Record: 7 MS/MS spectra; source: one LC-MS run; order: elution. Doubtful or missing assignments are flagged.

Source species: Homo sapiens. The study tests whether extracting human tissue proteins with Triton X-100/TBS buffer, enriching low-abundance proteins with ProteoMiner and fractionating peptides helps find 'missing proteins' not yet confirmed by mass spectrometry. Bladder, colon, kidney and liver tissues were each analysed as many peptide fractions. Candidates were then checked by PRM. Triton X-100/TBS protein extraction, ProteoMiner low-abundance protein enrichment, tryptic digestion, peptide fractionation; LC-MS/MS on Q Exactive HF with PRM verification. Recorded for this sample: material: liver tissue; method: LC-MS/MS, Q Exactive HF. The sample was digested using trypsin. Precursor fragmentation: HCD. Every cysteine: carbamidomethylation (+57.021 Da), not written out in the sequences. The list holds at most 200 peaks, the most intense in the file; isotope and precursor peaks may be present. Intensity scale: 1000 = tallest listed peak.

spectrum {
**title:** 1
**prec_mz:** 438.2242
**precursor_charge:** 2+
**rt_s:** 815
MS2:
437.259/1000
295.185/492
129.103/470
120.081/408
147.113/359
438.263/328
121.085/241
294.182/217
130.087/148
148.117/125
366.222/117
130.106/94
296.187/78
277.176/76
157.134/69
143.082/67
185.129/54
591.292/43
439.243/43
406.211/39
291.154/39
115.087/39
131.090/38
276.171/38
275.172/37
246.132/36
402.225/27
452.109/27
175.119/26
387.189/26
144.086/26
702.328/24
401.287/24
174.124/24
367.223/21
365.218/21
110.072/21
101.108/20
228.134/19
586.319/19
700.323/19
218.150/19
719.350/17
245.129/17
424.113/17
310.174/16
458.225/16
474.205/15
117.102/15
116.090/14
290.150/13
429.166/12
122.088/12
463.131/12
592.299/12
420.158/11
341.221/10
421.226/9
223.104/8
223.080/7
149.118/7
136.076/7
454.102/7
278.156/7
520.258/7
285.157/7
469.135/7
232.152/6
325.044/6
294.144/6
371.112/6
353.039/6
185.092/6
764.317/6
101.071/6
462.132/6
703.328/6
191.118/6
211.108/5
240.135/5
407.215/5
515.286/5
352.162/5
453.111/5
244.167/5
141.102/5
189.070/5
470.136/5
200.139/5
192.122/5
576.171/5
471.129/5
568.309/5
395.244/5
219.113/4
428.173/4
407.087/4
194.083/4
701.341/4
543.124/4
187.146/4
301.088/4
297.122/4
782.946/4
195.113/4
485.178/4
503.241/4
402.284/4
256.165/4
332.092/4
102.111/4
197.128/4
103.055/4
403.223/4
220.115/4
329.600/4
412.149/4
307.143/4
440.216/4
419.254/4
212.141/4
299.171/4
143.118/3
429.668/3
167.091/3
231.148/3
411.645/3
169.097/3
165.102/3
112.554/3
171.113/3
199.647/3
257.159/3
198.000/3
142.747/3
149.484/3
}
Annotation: 129.103 (a1+) | 147.113 (y1+) | 130.087 (y1-NH3+) | 130.106 (a1+ 13C) | 591.292 (y6+) | 406.211 (y4+) | 131.090 (y1-NH3+ 13C) | 275.172 (y3+) | 702.328 (y7-NH3+) | 101.108 (immonium K) | 218.150 (y2+) | 719.350 (y7+) | 592.299 (y6+ 13C) | 520.258 (y5+) | 285.157 (b2+) | 101.071 (immonium Q) | 703.328 (y7-NH3+ 13C) | 407.215 (y4+ 13C) | 200.139 (y2-H2O+) | 102.111 (immonium K 13C) | 257.159 (a2+)
Candidate: [Carbamyl]-LQANMGAK - 99%
Theoretical neutral mass: 874.4331 Da

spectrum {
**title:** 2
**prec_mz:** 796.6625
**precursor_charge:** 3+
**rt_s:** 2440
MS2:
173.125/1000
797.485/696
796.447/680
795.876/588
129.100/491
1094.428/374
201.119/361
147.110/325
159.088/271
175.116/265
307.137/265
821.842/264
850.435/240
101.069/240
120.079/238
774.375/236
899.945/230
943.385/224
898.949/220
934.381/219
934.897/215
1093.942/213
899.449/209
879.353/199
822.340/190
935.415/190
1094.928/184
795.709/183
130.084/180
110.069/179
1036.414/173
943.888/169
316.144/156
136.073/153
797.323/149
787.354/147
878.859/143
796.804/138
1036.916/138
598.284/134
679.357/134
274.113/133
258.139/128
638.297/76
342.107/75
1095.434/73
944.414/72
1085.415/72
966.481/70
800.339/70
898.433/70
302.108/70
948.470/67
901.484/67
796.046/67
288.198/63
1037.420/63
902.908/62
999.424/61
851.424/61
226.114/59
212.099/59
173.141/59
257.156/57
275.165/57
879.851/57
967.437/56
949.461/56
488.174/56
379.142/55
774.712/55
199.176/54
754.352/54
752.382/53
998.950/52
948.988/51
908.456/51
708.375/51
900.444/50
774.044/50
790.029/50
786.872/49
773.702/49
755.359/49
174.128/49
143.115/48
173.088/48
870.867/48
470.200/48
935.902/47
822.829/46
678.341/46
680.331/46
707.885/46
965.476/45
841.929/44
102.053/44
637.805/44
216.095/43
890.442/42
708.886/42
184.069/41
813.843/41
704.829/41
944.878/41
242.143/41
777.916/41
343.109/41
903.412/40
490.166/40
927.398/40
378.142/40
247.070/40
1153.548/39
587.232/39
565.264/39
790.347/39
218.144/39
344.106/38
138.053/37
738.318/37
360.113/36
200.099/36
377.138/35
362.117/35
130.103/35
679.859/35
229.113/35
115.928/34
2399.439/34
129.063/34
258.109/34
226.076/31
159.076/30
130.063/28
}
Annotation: 173.125 (a2+) | 129.100 (y1-H2O+) | 201.119 (b2+) | 147.110 (y1+) | 159.088 (immonium W) | 307.137 (y2+) | 821.842 (y13++) | 943.385 (y15++) | 934.381 (y15-H2O++) | 1093.942 (y17++) | 822.340 (y13++ 13C) | 130.084 (y1-NH3+) | 1036.414 (y16++) | 943.888 (y15++ 13C) | 316.144 (b3+) | 136.073 (immonium Y) | 878.859 (y14++) | 1036.916 (y16++ 13C) | 598.284 (y4+) | 1085.415 (y17-NH3++) | 800.339 (y6+) | 1037.420 (y16++ 13C2) | 174.128 (a2+ 13C) | 470.200 (y3+) | 102.053 (immonium E) | 130.103 (y1-H2O+ 13C)
Candidate: SLDWENPTEREDDSDKYCK via the M+1 peak - 80%; else SLDWEN[Deamidated]PTEREDDSDKYCK - 10%
A deamidated peptide is hard to tell from a heavier isotope of the unmodified one.

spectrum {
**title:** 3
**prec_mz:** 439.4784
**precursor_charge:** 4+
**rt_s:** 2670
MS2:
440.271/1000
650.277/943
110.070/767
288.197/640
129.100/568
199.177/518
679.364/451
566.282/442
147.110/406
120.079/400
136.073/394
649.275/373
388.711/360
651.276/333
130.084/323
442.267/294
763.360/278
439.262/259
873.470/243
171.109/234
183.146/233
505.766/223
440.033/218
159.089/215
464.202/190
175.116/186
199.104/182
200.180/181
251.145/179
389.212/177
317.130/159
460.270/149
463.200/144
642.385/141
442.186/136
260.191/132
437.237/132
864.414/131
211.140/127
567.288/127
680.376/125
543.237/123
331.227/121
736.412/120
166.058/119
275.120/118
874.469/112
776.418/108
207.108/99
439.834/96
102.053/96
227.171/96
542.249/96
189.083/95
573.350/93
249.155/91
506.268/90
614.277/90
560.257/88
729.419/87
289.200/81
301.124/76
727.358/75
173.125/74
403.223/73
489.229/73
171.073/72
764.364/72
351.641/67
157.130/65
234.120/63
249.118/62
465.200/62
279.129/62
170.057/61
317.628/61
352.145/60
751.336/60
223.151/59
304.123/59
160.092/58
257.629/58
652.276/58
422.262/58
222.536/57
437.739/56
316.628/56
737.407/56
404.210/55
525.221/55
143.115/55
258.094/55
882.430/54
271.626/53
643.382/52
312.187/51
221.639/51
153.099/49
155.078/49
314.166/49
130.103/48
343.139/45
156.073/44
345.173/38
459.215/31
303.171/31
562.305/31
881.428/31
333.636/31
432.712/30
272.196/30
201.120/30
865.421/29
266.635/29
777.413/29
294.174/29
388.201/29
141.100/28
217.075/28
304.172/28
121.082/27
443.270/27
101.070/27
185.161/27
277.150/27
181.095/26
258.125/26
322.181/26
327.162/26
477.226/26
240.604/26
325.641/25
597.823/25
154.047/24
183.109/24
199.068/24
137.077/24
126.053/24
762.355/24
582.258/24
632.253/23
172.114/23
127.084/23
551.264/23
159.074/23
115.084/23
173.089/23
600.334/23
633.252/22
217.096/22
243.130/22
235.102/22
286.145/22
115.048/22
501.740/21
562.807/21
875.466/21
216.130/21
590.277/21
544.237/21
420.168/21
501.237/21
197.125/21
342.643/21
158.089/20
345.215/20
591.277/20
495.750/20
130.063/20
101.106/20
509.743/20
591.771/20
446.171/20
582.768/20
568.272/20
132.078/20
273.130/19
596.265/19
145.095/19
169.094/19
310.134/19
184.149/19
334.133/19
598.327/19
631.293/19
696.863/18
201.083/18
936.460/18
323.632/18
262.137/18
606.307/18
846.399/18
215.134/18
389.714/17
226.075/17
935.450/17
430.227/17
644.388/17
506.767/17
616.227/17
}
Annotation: 110.070 (immonium H) | 129.100 (y1-H2O+) | 147.110 (y1+) | 136.073 (immonium Y) | 130.084 (y1-NH3+) | 873.470 (y7+) | 505.766 (y8++) | 199.104 (b2-NH3+) | 460.270 (y4+) | 442.186 (b4-NH3+) | 260.191 (y2+) | 437.237 (y7++) | 864.414 (b8-NH3+) | 543.237 (b5-NH3+) | 331.227 (y3+) | 736.412 (y6+) | 874.469 (y7+ 13C) | 102.053 (immonium E) | 542.249 (b5-H2O+) | 573.350 (y5+) | 506.268 (y8++ 13C) | 560.257 (b5+) | 727.358 (b7-NH3+) | 437.739 (y7++ 13C) | 882.430 (b8+ 13C) | 271.626 (b5-H2O++) | 314.166 (int. LEA) | 130.103 (y1-H2O+ 13C) | 345.173 (b3+) | 459.215 (b4+) | 562.305 (y9++) | 881.428 (b8+) | 432.712 (b8-NH3++) | 865.421 (b8-NH3+ 13C) | 388.201 (int. IHH) | 322.181 (int. AIH) | 327.162 (b3-H2O+) | 477.226 (int. YLEA) | 597.823 (y10++) | 137.077 (immonium Y 13C) | 551.264 (int. IHHY) | 173.089 (b3++) | 501.740 (b9-NH3++ 13C) | 562.807 (y9++ 13C) | 875.466 (y7+ 13C2) | 216.130 (b2+) | 544.237 (b5-NH3+ 13C) | 501.237 (b9-NH3++) | 101.106 (a1+) | 509.743 (b9++) | 582.768 (b10-NH3++) | 598.327 (y10++ 13C) | 631.293 (b6+) | 696.863 (y12-NH3++) | 506.767 (y8++ 13C2)
Candidate: KSENTAIHHYLEALK via the M+1 peak - 90%
Theoretical neutral mass: 1752.9159 Da

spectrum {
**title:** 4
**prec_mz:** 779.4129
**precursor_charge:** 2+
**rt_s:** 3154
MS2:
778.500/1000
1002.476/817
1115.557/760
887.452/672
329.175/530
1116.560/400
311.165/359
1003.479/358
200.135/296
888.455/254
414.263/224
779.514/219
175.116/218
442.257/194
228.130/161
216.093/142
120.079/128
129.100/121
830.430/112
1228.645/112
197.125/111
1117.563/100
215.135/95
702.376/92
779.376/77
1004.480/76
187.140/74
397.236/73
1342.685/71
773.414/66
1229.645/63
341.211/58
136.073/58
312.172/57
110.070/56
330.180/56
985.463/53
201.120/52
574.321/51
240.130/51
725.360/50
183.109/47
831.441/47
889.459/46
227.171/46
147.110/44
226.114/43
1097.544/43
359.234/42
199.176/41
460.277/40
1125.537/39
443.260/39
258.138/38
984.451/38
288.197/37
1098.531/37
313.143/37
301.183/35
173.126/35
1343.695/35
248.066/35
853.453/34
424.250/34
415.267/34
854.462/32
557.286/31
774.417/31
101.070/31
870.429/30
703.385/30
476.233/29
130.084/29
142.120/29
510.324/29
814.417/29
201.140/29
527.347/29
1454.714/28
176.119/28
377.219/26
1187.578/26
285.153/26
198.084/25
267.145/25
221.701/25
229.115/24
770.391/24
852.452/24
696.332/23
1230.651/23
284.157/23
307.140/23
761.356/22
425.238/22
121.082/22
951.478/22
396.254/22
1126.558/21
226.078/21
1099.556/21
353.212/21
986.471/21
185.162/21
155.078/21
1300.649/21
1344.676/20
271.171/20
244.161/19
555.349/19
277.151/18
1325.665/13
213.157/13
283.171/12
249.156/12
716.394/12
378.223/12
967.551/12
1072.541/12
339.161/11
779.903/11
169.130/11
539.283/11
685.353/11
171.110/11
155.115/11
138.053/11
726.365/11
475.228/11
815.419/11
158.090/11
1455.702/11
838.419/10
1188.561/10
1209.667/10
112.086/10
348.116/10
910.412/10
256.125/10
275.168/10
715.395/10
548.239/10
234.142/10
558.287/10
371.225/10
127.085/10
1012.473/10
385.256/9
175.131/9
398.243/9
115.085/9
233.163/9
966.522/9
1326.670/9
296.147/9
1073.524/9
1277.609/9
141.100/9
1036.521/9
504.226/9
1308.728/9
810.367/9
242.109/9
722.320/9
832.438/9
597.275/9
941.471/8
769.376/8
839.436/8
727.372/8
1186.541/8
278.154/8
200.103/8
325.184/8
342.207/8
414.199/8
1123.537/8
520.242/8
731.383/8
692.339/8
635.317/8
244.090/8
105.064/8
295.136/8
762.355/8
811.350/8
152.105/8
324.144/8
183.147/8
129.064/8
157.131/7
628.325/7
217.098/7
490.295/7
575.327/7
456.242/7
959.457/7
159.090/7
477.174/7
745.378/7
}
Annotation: 1002.476 (y10+) | 1115.557 (y11+) | 887.452 (y9+) | 329.175 (b3+) | 1116.560 (y11+ 13C) | 311.165 (b3-H2O+) | 1003.479 (y10+ 13C) | 888.455 (y9+ 13C) | 414.263 (a4+) | 175.116 (y1+) | 442.257 (b4+) | 830.430 (y8+) | 1228.645 (y12+) | 197.125 (b2-H2O+) | 1117.563 (y11+ 13C2) | 215.135 (b2+) | 702.376 (y6+) | 1004.480 (y10+ 13C2) | 187.140 (a2+) | 1342.685 (y13+) | 773.414 (y7+) | 1229.645 (y12+ 13C) | 341.211 (int. NIL) | 312.172 (b3-H2O+ 13C) | 330.180 (b3+ 13C) | 985.463 (y10-NH3+) | 574.321 (y5+) | 831.441 (y8+ 13C) | 889.459 (y9+ 13C2) | 1097.544 (b11+) | 359.234 (y3+) | 460.277 (y4+) | 443.260 (b4+ 13C) | 288.197 (y2+) | 1098.531 (y11-NH3+) | 301.183 (a3+) | 1343.695 (y13+ 13C) | 424.250 (b4-H2O+) | 415.267 (a4+ 13C) | 557.286 (y5-NH3+) | 774.417 (y7+ 13C) | 101.070 (immonium Q) | 870.429 (y9-NH3+) | 703.385 (y6+ 13C) | 527.347 (a5+) | 176.119 (y1+ 13C) | 770.391 (precursor-NH3++) | 1230.651 (y12+ 13C2) | 425.238 (b4-NH3+) | 986.471 (y10-NH3+ 13C) | 271.171 (y2-NH3+) | 555.349 (b5+) | 1325.665 (y13-NH3+) | 685.353 (y6-NH3+) | 158.090 (y1-NH3+) | 838.419 (b9-NH3+) | 112.086 (immonium R-NH3) | 558.287 (y5-NH3+ 13C) | 1326.670 (y13-NH3+ 13C) | 832.438 (y8+ 13C2) | 342.207 (y3-NH3+) | 575.327 (y5+ 13C)
Candidate: LTNILDGGAQNTALR via the M+1 peak - 90%
Theoretical neutral mass: 1555.8318 Da

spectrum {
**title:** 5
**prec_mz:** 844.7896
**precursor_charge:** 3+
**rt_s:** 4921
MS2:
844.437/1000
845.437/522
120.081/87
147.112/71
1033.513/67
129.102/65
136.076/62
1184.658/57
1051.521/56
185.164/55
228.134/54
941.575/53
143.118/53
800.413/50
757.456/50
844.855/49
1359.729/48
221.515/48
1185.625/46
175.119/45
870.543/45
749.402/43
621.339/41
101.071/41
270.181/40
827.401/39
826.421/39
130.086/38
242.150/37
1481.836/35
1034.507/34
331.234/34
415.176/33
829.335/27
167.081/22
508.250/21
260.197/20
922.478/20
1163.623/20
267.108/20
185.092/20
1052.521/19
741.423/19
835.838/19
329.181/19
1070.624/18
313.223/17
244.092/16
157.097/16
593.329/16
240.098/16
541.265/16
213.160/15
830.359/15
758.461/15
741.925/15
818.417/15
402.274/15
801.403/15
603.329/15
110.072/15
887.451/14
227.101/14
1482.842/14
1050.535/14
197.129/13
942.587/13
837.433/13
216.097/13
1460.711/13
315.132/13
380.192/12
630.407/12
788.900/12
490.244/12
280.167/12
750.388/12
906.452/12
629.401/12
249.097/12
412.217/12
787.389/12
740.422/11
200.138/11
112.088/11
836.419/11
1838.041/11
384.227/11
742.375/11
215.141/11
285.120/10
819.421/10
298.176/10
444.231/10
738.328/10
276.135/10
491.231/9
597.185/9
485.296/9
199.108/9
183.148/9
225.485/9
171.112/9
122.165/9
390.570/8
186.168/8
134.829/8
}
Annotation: 147.112 (y1+) | 1033.513 (b9-H2O+) | 129.102 (y1-H2O+) | 1184.658 (y11+) | 1051.521 (b9+) | 941.575 (y9+) | 757.456 (y7+) | 870.543 (y8+) | 749.402 (b6+) | 621.339 (b5+) | 101.071 (immonium Q) | 130.086 (y1-NH3+) | 1481.836 (y14+) | 331.234 (y3+) | 508.250 (b4+) | 260.197 (y2+) | 267.108 (b2+) | 1052.521 (b9+ 13C) | 741.423 (y14++) | 329.181 (int. IQS) | 1070.624 (y10+) | 313.223 (y3-H2O+) | 541.265 (int. PSLNE) | 758.461 (y7+ 13C) | 741.925 (y14++ 13C) | 818.417 (b7-H2O+) | 402.274 (y4+) | 603.329 (b5-H2O+) | 110.072 (immonium H) | 1482.842 (y14+ 13C) | 315.132 (int. NEA) | 380.192 (b3+) | 490.244 (b4-H2O+) | 280.167 (int. PSL-H2O) | 629.401 (y6+) | 249.097 (b2-H2O+) | 412.217 (int. PSLN) | 787.389 (b14-H2O++) | 740.422 (y7-NH3+) | 836.419 (b7+) | 819.421 (b7-H2O+ 13C) | 298.176 (int. PSL) | 491.231 (b4-NH3+)
Candidate: Q[Deamidated]HLQIQSSQPSLNEAIQNLAAIK - 99%
Theoretical neutral mass: 2531.3344 Da

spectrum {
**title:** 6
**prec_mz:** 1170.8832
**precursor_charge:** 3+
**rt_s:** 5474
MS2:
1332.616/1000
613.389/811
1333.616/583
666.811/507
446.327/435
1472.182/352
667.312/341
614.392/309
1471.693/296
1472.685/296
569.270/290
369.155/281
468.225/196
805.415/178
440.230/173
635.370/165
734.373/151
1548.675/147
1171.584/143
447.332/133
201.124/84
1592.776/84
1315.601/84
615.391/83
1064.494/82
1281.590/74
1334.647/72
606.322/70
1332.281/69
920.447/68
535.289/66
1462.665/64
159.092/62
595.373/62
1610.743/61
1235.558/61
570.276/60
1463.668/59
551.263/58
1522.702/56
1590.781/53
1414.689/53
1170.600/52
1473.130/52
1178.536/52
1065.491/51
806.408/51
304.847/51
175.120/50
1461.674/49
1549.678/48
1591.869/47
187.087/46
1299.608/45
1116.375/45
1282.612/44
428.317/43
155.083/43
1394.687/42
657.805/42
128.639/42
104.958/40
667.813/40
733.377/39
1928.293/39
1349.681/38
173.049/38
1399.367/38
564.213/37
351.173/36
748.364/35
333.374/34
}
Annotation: 1332.616 (y15+) | 1333.616 (y15+ 13C) | 666.811 (y15++) | 667.312 (y15++ 13C) | 1471.693 (b14+) | 1472.685 (b14+ 13C) | 569.270 (b5+) | 369.155 (b3+) | 468.225 (b4+) | 805.415 (y9+) | 440.230 (a4+) | 734.373 (y8+) | 1548.675 (y17+) | 201.124 (int. VT) | 1315.601 (y15-NH3+) | 1064.494 (y12+) | 606.322 (y6+) | 920.447 (y10+) | 535.289 (y5+) | 1462.665 (y30-H2O++) | 159.092 (immonium W) | 1235.558 (y14+) | 570.276 (b5+ 13C) | 551.263 (b5-H2O+) | 1414.689 (b13+) | 1178.536 (y13+) | 1065.491 (y12+ 13C) | 175.120 (y1+) | 1461.674 (y16+) | 1549.678 (y17+ 13C) | 155.083 (a2+) | 657.805 (y15-H2O++) | 667.813 (y15++ 13C2)
Candidate: [Gln->pyro-Glu]-QAWVTPFTSGDKIGCFALSEPGNGSDAGAASTTAR - 99%
Theoretical neutral mass: 3509.6158 Da

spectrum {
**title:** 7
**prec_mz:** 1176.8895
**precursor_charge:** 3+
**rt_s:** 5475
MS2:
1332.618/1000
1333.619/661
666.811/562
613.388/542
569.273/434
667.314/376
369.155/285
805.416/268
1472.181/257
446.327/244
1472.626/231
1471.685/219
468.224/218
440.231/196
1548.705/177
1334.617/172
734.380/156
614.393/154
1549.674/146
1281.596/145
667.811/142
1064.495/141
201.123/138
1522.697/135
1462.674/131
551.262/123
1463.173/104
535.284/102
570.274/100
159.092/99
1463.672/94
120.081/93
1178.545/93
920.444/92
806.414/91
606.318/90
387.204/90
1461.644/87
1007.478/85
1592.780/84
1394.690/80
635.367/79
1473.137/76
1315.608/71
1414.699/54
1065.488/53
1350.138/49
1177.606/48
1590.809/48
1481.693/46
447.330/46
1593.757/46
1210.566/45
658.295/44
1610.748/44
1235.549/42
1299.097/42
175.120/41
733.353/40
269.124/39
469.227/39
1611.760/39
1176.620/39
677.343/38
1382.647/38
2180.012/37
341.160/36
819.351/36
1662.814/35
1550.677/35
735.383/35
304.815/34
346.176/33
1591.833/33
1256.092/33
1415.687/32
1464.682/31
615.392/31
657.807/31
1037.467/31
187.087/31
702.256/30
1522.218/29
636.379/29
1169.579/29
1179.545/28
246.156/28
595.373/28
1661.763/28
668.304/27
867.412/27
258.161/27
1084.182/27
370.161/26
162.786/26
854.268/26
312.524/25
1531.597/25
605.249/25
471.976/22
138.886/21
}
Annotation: 1332.618 (y15+) | 1333.619 (y15+ 13C) | 666.811 (y15++) | 569.273 (b5-NH3+) | 667.314 (y15++ 13C) | 369.155 (b3-NH3+) | 805.416 (y9+) | 1472.181 (y30++ 13C) | 1471.685 (y30++) | 468.224 (b4-NH3+) | 1548.705 (y17+) | 1334.617 (y15+ 13C2) | 734.380 (y8+) | 667.811 (y15++ 13C2) | 1064.495 (y12+) | 201.123 (int. VT) | 1462.674 (y30-H2O++) | 1463.173 (y30-H2O++ 13C) | 535.284 (y5+) | 570.274 (b5-NH3+ 13C) | 159.092 (immonium W) | 1463.672 (y30-H2O++ 13C2) | 120.081 (immonium F) | 1178.545 (y13+) | 920.444 (y10+) | 806.414 (y9+ 13C) | 606.318 (y6+) | 387.204 (int. WVT) | 1461.644 (y16+) | 1007.478 (y11+) | 1315.608 (y15-NH3+) | 1414.699 (b13-NH3+) | 658.295 (y15-NH3++) | 1235.549 (y14+) | 1299.097 (y27++) | 175.120 (y1+) | 269.124 (int. PGN) | 469.227 (b4-NH3+ 13C) | 735.383 (y8+ 13C) | 346.176 (int. TPF) | 657.807 (y15-H2O++) | 1522.218 (y31++) | 1169.579 (y24++) | 1179.545 (y13+ 13C) | 246.156 (y2+) | 1661.763 (y18+) | 370.161 (b3-NH3+ 13C)
Candidate: QAWVTPFTSGDKIGCFALSEPGNGSDAGAASTTAR via the M+1 peak - 85%
Theoretical neutral mass: 3526.6423 Da